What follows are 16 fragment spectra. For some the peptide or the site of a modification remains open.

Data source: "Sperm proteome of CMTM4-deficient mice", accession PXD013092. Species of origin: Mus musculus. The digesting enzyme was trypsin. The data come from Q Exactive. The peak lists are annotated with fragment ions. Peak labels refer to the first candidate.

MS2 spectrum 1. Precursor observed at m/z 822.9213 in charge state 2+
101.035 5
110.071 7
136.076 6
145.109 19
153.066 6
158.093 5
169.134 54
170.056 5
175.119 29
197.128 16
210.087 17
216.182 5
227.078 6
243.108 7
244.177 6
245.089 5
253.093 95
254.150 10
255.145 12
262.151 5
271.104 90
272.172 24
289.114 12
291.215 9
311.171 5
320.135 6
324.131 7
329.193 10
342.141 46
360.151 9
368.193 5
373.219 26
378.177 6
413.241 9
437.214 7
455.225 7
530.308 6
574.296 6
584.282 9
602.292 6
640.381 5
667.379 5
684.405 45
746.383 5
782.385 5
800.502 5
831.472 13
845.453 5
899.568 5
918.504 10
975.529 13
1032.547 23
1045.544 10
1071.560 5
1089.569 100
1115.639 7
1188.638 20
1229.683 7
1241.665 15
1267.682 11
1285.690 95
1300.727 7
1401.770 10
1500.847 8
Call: not identified

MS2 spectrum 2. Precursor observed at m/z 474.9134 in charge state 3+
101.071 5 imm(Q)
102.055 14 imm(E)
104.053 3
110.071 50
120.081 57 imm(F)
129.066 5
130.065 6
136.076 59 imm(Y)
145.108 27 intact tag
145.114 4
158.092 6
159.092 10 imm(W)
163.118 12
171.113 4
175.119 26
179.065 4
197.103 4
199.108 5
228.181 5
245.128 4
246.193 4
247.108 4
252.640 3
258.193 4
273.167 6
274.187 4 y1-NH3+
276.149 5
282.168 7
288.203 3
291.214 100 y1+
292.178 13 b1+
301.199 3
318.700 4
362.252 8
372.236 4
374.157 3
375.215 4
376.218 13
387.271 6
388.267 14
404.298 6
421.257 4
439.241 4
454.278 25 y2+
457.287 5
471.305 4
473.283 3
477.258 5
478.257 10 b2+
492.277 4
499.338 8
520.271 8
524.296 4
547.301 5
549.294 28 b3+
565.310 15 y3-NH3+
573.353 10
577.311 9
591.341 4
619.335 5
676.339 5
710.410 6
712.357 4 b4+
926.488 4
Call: [iTRAQ4plex]-FWAYEQYK[iTRAQ4plex]
Match confidence: high, 85%

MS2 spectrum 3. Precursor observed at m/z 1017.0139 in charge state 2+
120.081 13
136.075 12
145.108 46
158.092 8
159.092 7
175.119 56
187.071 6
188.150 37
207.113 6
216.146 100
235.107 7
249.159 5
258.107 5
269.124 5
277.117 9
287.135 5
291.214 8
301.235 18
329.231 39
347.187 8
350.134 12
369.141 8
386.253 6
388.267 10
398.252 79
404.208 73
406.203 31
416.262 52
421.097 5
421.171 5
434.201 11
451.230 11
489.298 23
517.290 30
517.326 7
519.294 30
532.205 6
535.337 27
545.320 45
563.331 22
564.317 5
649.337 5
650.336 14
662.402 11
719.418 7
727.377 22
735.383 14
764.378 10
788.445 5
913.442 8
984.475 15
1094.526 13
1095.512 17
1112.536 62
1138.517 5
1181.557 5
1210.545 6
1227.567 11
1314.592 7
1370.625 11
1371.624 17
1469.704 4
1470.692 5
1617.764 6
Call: none found

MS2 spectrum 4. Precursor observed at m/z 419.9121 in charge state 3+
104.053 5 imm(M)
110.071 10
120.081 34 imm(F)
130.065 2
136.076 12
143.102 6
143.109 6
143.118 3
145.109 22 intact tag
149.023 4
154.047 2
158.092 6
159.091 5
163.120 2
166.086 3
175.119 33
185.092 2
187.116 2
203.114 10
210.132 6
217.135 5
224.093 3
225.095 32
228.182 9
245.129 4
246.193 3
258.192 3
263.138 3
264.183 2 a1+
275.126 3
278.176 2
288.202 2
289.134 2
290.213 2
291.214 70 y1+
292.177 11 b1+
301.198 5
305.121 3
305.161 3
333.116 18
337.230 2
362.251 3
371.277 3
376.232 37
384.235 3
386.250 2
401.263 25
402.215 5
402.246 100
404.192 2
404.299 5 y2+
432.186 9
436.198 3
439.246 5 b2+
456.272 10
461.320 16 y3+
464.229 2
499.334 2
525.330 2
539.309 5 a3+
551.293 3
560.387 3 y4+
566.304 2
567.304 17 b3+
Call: [iTRAQ4plex]-FFQMVGLK[iTRAQ4plex]
Match confidence: high, 95%

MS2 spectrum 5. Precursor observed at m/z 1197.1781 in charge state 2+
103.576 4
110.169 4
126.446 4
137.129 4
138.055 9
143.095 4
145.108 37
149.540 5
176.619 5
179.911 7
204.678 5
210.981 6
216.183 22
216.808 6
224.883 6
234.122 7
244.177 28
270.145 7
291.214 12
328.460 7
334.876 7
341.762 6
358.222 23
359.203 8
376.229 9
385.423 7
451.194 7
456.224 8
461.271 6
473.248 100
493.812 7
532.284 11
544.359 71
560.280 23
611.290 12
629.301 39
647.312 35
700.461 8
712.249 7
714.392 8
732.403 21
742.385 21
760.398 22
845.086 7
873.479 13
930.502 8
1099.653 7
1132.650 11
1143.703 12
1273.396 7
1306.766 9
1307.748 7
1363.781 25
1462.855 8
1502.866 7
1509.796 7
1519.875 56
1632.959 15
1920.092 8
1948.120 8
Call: unknown

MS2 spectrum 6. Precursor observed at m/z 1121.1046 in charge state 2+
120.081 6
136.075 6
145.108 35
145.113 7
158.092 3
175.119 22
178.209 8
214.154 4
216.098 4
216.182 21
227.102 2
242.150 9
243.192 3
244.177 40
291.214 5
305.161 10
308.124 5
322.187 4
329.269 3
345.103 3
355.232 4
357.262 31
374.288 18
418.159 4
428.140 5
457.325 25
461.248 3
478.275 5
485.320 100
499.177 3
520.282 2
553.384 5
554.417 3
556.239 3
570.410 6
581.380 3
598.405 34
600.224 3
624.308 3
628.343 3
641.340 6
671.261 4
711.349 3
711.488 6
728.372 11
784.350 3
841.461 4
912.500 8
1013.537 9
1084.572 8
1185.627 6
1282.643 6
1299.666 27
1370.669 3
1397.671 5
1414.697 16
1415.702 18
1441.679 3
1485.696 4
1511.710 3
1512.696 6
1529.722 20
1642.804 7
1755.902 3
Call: not identified

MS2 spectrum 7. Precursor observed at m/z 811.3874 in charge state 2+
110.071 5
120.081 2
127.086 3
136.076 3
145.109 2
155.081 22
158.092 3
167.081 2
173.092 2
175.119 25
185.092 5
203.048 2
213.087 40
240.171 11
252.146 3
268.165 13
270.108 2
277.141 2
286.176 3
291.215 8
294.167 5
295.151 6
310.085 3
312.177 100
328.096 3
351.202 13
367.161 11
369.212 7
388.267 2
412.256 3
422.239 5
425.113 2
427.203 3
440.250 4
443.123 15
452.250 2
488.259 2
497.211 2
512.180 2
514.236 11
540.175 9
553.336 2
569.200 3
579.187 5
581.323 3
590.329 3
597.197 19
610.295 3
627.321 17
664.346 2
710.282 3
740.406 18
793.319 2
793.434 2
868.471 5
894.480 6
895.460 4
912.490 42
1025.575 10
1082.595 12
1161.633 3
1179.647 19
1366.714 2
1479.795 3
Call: no peptide assigned

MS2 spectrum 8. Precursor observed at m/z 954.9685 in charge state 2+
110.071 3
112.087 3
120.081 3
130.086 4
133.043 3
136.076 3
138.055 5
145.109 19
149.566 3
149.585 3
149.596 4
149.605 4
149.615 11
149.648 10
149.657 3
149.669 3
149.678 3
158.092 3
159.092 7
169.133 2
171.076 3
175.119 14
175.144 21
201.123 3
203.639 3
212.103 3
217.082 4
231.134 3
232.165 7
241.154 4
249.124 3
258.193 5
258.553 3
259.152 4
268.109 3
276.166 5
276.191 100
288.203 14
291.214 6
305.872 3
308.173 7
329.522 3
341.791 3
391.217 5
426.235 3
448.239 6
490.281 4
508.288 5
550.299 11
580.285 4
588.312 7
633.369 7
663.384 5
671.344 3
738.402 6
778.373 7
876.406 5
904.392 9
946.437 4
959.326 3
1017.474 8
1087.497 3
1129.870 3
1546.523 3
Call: no reliable match

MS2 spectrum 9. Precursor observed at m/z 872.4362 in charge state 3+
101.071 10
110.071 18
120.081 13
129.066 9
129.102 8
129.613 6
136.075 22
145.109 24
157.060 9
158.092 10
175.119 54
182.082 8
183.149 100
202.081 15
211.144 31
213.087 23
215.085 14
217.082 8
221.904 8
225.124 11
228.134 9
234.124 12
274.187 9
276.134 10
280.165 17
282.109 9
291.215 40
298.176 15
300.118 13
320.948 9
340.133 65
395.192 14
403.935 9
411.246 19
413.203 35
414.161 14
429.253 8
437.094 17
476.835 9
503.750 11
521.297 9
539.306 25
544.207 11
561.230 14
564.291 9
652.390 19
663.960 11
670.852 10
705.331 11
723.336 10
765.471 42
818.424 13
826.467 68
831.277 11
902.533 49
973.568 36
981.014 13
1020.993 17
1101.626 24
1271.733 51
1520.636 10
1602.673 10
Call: no confident match

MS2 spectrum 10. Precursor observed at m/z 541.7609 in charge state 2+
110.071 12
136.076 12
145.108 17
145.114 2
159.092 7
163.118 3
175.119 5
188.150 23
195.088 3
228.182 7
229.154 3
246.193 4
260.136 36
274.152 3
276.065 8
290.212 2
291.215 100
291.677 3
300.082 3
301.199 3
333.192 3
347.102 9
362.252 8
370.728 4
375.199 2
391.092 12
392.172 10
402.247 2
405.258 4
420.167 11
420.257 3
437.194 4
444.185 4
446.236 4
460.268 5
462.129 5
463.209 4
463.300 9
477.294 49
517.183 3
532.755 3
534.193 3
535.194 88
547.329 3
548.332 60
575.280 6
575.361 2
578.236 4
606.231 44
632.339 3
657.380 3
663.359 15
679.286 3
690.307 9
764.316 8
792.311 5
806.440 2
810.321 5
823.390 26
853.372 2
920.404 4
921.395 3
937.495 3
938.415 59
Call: no peptide assigned

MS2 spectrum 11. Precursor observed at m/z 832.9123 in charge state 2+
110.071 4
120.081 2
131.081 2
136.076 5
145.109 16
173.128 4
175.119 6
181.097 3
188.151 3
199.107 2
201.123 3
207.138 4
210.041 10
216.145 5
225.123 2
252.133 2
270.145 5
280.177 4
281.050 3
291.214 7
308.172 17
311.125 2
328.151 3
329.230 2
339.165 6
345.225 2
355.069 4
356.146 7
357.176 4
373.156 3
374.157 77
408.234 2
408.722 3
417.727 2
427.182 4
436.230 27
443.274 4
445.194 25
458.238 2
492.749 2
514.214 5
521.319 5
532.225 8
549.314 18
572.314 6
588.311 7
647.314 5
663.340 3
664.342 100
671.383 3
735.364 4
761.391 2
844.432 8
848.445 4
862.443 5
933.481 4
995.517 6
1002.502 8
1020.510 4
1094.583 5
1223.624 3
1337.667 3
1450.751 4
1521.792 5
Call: no confident match

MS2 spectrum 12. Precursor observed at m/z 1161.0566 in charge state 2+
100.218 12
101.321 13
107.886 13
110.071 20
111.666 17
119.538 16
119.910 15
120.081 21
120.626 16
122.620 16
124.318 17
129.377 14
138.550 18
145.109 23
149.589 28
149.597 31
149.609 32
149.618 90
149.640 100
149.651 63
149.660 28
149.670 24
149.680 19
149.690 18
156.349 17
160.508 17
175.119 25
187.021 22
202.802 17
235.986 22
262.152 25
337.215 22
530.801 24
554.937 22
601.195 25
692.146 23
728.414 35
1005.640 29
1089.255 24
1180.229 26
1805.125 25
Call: unassigned

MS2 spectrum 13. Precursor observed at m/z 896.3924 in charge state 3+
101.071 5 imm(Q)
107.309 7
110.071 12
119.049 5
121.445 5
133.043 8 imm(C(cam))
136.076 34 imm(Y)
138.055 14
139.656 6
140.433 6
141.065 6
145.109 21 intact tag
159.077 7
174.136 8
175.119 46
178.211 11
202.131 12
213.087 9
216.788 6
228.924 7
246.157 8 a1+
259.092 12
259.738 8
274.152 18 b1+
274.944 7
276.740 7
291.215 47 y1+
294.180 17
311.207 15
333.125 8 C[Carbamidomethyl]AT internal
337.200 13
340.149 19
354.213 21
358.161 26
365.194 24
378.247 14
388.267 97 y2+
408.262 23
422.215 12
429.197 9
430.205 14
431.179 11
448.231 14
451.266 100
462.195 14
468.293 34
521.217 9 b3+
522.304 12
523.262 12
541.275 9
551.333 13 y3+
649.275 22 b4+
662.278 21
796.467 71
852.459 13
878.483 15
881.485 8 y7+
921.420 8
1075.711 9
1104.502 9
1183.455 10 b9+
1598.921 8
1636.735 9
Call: [iTRAQ4plex]-ESC[Carbamidomethyl]QC[Carbamidomethyl]TGTDC[Carbamidomethyl]ATYQGSSVYPK[iTRAQ4plex]
Match confidence: high, 90%

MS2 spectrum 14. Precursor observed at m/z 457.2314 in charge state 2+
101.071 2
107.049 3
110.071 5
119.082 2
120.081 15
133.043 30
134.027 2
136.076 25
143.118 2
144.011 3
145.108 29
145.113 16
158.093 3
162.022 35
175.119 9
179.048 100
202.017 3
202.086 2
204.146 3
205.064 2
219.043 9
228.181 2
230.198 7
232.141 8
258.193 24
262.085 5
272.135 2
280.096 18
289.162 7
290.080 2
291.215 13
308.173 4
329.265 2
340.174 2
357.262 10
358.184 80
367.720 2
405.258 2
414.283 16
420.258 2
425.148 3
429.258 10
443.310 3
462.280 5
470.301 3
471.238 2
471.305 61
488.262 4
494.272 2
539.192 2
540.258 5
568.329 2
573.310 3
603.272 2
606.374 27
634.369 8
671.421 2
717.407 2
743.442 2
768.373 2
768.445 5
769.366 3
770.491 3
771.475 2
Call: unidentified

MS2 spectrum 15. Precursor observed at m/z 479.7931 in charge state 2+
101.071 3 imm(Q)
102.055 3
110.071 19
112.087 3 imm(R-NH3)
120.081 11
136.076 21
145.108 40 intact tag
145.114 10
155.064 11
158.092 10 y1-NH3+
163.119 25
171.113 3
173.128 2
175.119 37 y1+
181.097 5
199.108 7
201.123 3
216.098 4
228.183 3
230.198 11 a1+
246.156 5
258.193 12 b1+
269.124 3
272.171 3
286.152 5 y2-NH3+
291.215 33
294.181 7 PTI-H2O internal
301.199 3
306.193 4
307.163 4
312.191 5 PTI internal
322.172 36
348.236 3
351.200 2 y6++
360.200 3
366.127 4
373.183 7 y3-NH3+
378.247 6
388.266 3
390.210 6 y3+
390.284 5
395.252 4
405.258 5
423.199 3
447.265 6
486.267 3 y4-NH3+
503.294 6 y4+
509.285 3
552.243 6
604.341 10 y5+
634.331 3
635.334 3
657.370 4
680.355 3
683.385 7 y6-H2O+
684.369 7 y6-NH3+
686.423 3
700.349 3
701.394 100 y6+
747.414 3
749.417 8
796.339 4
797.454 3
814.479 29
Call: [iTRAQ4plex]-LPTISQR
Match confidence: moderate, 80%

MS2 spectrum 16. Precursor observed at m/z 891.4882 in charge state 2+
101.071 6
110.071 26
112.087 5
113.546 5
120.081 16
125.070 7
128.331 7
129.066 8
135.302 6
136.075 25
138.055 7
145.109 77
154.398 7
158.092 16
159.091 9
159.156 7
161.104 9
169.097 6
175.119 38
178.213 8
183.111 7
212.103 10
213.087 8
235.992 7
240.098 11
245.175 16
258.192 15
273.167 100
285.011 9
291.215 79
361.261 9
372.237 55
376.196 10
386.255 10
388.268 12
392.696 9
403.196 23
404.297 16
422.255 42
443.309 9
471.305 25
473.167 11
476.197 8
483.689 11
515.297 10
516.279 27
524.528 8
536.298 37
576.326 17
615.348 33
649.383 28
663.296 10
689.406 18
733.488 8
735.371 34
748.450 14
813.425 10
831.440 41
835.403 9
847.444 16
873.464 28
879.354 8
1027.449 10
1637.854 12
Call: unknown